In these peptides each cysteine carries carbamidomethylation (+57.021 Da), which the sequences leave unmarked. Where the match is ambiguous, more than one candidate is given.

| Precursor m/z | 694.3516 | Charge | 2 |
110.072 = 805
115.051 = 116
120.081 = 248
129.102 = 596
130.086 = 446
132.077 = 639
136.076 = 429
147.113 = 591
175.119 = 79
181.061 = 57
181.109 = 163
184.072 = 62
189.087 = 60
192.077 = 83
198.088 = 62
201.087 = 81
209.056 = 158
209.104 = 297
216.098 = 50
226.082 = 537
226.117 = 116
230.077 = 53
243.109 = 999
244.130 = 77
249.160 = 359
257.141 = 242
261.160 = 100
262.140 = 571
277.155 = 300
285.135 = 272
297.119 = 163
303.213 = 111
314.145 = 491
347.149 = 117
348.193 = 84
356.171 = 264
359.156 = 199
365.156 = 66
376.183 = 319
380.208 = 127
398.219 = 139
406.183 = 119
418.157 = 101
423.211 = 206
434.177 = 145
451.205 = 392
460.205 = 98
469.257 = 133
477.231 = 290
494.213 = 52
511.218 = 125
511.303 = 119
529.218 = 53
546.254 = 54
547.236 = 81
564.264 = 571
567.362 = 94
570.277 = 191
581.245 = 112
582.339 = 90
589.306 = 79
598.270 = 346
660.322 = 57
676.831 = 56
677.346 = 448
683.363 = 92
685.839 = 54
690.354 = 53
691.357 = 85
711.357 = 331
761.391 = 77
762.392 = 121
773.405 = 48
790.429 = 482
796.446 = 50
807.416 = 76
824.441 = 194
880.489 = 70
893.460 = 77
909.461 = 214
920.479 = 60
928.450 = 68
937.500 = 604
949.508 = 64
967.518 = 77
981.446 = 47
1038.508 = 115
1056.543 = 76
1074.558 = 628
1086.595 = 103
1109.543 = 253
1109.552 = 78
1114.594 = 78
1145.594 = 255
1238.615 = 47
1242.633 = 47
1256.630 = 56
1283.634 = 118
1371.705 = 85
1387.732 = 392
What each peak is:
- 110.072: imm H
- 120.081: imm F
- 129.102: y1-H2O
- 130.086: y1-NH3
- 147.113: y1
- 181.109: internal AH-CO
- 189.087: internal ST
- 198.088: internal TN-H2O
- 209.104: internal AH
- 216.098: internal TN
- 226.082: b2-NH3
- 230.077: internal ND
- 243.109: b2
- 244.130: y2-H2O
- 257.141: internal HF-CO
- 261.160: internal FL
- 262.140: y2
- 285.135: internal HF
- 297.119: b3-NH3
- 314.145: b3
- 356.171: internal AHF
- 359.156: y3-NH3
- 376.183: y3
- 398.219: internal HFL
- 418.157: internal STND
- 423.211: a4
- 434.177: b4-NH3
- 451.205: b4
- 460.205: y4-NH3
- 469.257: y8^2
- 477.231: y4
- 511.303: internal HFLL
- 546.254: y5-H2O
- 547.236: y5-NH3
- 564.264: y5
- 570.277: a5
- 581.245: b5-NH3
- 598.270: b5
- 660.322: y6-NH3
- 677.346: y6
- 683.363: a6
- 685.839: parent-NH3^2
- 711.357: b6
- 773.405: y7-NH3
- 790.429: y7
- 796.446: a7
- 807.416: b7-NH3
- 824.441: b7
- 893.460: b8-H2O
- 920.479: y8-NH3
- 937.500: y8
- 1056.543: y9-H2O
- 1074.558: y9
- 1109.543: b10-NH3
- 1145.594: y10
- 1256.630: y11-NH3
Proposed peptide: NQAHFLLSTNDK
Confidence in the match: confident
PTMs: none | Chemical formula: C60H94N18O20 | Explained intensity: 72% | Cleavages seen: 10 of 11 | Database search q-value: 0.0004

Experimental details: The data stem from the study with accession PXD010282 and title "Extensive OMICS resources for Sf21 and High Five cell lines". Species in the dataset: Spodoptera frugiperda and Trichoplusia ni. Conditions of this sample: strain: Sf21; material: cells; extract: tryptic peptides, high pH reversed-phase prefractionated; method: MaxQuant Andromeda peak list, HCD FTMS. The proteins underwent trypsin digestion. The software merged each recognised isotope cluster into one peak at charge 1.